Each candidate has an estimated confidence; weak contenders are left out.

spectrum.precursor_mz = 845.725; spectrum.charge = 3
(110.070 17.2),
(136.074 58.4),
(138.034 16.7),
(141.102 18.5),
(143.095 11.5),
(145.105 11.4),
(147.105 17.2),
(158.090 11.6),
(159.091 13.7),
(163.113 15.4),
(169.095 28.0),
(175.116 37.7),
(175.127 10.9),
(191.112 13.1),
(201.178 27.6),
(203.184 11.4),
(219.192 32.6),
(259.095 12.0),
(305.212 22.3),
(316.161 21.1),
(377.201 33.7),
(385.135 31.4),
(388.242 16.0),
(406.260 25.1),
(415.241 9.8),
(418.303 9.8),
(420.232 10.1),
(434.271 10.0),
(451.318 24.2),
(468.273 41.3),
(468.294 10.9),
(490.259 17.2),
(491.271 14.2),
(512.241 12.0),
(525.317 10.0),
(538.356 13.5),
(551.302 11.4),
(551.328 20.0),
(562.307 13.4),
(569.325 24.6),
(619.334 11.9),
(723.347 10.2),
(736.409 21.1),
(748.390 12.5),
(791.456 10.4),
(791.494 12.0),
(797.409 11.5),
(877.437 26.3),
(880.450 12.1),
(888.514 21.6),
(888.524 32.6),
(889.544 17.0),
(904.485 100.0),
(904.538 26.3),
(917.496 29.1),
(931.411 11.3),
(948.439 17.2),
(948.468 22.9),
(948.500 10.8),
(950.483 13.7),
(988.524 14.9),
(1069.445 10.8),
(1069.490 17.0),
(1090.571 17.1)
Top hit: [+304.2054]-YTPMTPDGDYGEPAFVISDR (90%)
Molecular formula: C106[13C]7H167N26[15N]O37S | Matched intensity: 35% | Bonds covered: 8 of 19 | Precursor neutral mass: 2534.153 Da | Order taken from the database: P3-M4, T5-Y10, G11-E12, P13-A14, F15-V16, I17-D19
Interpreted peaks:
904.485: y8
136.074: immonium Y
468.273: b1
175.116: y1
385.135: int PDGD
569.325: b2
305.212: tag ion
736.409: y6
316.161: int PAF
490.259: y4
1090.571: y10
880.450: b5-H2O
158.090: y1-NH3
797.409: b4
551.302: b2-H2O

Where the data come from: Species sampled: Arachis hypogaea. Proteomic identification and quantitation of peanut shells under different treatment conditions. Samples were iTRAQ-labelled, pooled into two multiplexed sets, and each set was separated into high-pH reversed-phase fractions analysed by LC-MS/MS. Cleaved with trypsin. Acquired on TripleTOF 5600.